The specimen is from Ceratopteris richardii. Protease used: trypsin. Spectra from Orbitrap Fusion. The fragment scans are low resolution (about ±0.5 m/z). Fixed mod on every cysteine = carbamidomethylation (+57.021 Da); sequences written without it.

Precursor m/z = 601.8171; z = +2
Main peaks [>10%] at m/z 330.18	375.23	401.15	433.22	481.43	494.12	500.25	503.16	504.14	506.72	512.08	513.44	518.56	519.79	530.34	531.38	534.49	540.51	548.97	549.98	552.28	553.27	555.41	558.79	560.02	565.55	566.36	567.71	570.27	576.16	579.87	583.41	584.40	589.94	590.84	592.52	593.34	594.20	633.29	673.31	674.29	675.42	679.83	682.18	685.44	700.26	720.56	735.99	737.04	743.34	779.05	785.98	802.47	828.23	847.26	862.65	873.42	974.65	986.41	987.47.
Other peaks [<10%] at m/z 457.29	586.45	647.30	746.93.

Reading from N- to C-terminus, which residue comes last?
K = lysine.

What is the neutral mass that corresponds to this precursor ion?
From (m/z − 1.00728) × 2 we get 1201.620 Da.

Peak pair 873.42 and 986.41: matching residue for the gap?
The spacing of 112.99 matches leucine or isoleucine (L/I), whose residue mass is 113.08.

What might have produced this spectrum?
- TDLAEAVGADLK - 99%

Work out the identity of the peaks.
[(375.23, "y3"), (503.16, "y5"), (673.31, "y7"), (802.47, "y8"), (873.42, "y9"), (986.41, "y10"), (330.18, "b3"), (401.15, "b4"), (530.34, "b5"), (700.26, "b7"), (828.23, "b9"), (512.08, "b5-H2O"), (592.52, "precursor-H2O++"), (504.14, "y5 isotope"), (531.38, "b5 isotope"), (674.29, "y7 isotope")]

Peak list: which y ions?
y3, y5, y7, y8, y9 and y10.